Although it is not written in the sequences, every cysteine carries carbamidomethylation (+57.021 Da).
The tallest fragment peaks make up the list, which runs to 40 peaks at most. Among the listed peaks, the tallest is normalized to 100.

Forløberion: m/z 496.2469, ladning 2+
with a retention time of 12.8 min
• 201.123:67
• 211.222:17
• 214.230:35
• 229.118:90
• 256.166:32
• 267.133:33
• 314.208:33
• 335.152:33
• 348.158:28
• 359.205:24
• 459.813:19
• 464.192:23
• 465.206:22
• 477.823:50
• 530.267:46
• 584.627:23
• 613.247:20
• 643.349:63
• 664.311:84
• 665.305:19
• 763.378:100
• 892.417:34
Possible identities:
#1 VEVK[Lactyl]ECR, moderate, 75%
Ion assignments:
• 201.123:67 a(2)
• 211.222:17 none
• 214.230:35 none
• 229.118:90 b(2)
• 256.166:32 none
• 267.133:33 none
• 314.208:33 none
• 335.152:33 y(2)
• 348.158:28 none
• 359.205:24 none
• 459.813:19 none
• 464.192:23 y(3)
• 465.206:22 none
• 477.823:50 none
• 530.267:46 none
• 584.627:23 none
• 613.247:20 none
• 643.349:63 none
• 664.311:84 y(4)
• 665.305:19 none
• 763.378:100 y(5)
• 892.417:34 y(6)

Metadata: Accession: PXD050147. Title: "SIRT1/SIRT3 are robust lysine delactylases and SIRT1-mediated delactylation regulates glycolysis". Organism: Homo sapiens. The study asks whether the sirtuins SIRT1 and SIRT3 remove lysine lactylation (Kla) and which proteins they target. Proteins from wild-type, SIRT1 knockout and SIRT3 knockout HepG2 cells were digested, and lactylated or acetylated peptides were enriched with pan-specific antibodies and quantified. HepG2 cell lysates were digested in solution with trypsin. Peptides were enriched with pan anti-Kla or pan anti-Kac antibody beads in NETN buffer, eluted with 0.1% TFA, and analysed label-free on a Q Exactive HF. Sample conditions: strain: HepG2; material: cells; health: hepatoblastoma; genotype: wild type; extract: lysine lactylation peptide enrichment (pan anti-Kla). The sample was digested using trypsin. Fragmentation was carried out by HCD, with Q Exactive HF as the instrument.